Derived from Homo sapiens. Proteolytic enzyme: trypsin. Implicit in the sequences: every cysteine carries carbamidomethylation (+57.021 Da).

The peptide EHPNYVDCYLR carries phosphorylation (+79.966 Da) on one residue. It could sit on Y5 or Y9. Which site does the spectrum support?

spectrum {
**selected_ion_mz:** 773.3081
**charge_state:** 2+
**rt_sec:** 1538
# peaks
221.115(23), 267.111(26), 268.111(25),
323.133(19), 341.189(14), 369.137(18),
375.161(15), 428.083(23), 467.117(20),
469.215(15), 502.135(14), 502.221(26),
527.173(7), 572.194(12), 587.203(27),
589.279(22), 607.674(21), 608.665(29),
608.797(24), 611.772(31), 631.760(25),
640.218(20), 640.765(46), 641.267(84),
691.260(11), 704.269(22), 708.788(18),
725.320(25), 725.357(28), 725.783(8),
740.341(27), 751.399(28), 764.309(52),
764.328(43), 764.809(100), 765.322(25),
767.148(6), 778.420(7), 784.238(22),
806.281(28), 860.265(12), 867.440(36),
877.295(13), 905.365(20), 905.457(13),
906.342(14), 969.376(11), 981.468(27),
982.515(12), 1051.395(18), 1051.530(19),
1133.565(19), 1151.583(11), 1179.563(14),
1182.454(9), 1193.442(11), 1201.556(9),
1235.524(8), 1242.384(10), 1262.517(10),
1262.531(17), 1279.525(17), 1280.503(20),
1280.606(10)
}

Answer: Y9 (EHPNYVDCY[Phospho]LR). On the basis of b5 at 641.267, b6 at 740.341 and y5 at 806.281, the site that fits is Y9, not Y5.

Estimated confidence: probable, 90%
Annotated peaks: 267.111: b2 | 631.760: y9-NH3++ | 641.267: b5 | 691.260: y4 | 708.788: y10++ | 740.341: b6 | 764.309: precursor-H2O++ | 764.809: precursor-NH3++ | 806.281: y5 | 905.365: y6 | 1051.395: y7-NH3 | 1182.454: y8 | 1279.525: y9